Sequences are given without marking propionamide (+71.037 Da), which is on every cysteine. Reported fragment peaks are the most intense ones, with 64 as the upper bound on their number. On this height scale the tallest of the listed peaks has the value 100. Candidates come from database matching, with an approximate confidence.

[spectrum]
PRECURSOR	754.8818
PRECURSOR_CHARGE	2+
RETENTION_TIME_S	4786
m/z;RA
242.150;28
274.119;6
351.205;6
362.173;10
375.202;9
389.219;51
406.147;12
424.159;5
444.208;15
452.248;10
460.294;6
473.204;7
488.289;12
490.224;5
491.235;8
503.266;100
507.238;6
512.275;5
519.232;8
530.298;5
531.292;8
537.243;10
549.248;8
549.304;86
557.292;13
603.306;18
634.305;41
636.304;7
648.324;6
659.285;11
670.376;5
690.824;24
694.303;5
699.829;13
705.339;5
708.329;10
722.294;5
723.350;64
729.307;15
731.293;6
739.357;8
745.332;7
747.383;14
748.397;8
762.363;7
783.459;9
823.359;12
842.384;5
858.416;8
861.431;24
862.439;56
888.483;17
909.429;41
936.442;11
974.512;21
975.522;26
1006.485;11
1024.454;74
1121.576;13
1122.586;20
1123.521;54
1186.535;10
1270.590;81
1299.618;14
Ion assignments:
- 375.202: internal FLN
- 488.289: internal FLNL
- 503.266: y4
- 549.248: internal CFLN
- 634.305: y5
- 648.324: b6
- 705.339: y12(2+)
- 745.332: b7-NH3
- 747.383: y6
- 762.363: b7
- 858.416: b8-NH3
- 861.431: y7
- 974.512: y8
- 975.522: y8 isotope
- 1006.485: b9
- 1121.576: y9
Best match: VGGCFLNLMPQMK
How sure: 0.99
Mods: only the fixed ones
Molecular formula: C66H109N17O17S3
Calculated mass: 1507.7349 Da
Error: +9.3 ppm
Protein match: Rho guanine nucleotide exchange factor 7 (ARHGEF7, Q14155)
Taxon: Homo sapiens
Residues whose order the peaks leave open: G2-C4, P10-K13

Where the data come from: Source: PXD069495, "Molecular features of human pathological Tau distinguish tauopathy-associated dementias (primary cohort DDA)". Material from Homo sapiens was analysed. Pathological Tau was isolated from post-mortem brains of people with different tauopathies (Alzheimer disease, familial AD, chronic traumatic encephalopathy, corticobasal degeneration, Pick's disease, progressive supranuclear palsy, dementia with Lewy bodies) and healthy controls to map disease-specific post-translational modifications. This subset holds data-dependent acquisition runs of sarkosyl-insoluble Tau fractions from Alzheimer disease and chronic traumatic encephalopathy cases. The sample: material: cerebral cortex; clinical group: chronic traumatic encephalopathy; extract: sarkosyl-insoluble fraction. Protease used: trypsin. Data were collected on timsTOF Pro.